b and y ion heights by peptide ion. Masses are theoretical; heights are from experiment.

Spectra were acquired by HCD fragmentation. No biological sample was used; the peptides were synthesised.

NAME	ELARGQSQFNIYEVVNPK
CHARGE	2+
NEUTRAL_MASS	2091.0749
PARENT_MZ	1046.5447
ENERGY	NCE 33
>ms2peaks
1) 147.113 ; intensité 13 [y1]
2) 244.166 ; intensité 100 [y2]
3) 358.208 ; intensité 39 [y3]
4) 457.277 ; intensité 18 [y4]
5) 470.272 ; intensité 5 [b4]
6) 556.345 ; intensité 10 [y5]
7) 566.281 ; intensité 19 [b10²⁺]
8) 622.823 ; intensité 27 [b11²⁺]
9) 655.352 ; intensité 5 [b6]
10) 685.388 ; intensité 5 [y6]
11) 704.354 ; intensité 9 [b12²⁺]
12) 742.384 ; intensité 4 [b7]
13) 768.876 ; intensité 14 [b13²⁺]
14) 818.410 ; intensité 4 [b14²⁺]
15) 848.451 ; intensité 5 [y7]
16) 870.443 ; intensité 9 [b8]
17) 1017.511 ; intensité 8 [b9]
18) 1131.554 ; intensité 13 [b10]
19) 1244.638 ; intensité 18 [b11]
20) 1407.702 ; intensité 6 [b12]
21) 1536.744 ; intensité 10 [b13]
22) 1635.812 ; intensité 5 [b14]
23) 1734.881 ; intensité 4 [b15]
24) 1848.924 ; intensité 5 [b16]
25) 1849.956 ; intensité 9 [y16]
$$$$

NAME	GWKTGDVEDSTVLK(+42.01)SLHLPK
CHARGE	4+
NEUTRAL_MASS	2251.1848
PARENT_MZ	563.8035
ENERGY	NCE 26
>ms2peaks
1) 147.113 ; intensité 11 [y1]
2) 244.108 ; intensité 15 [b2]
3) 244.166 ; intensité 29 [y2]
4) 323.153 ; intensité 4 [b6²⁺]
5) 357.250 ; intensité 4 [y3]
6) 432.769 ; intensité 11 [y7²⁺]
7) 437.209 ; intensité 6 [b8²⁺]
8) 489.311 ; intensité 36 [y8²⁺]
9) 494.722 ; intensité 4 [b9²⁺]
10) 538.845 ; intensité 31 [y9²⁺]
11) 589.369 ; intensité 26 [y10²⁺]
12) 632.885 ; intensité 39 [y11²⁺]
13) 645.299 ; intensité 57 [b6]
14) 670.369 ; intensité 27 [y18³⁺]
15) 690.398 ; intensité 100 [y12²⁺]
16) 694.425 ; intensité 19 [y6]
17) 744.367 ; intensité 40 [b7]
18) 754.920 ; intensité 40 [y13²⁺]
19) 864.530 ; intensité 22 [y7]
20) 873.410 ; intensité 5 [b8]
21) 977.614 ; intensité 18 [y8]
$$$$

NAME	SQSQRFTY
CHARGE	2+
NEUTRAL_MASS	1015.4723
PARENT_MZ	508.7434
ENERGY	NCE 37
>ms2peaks
1) 182.081 ; intensité 39 [y1]
2) 216.098 ; intensité 32 [b2]
3) 283.129 ; intensité 10 [y2]
4) 294.148 ; intensité 1 [b5²⁺]
5) 303.130 ; intensité 2 [b3]
6) 586.298 ; intensité 16 [y4]
7) 587.290 ; intensité 13 [b5]
8) 714.357 ; intensité 14 [y5]
9) 734.358 ; intensité 2 [b6]
10) 801.389 ; intensité 100 [y6]
11) 835.406 ; intensité 2 [b7]
12) 929.448 ; intensité 2 [y7]
$$$$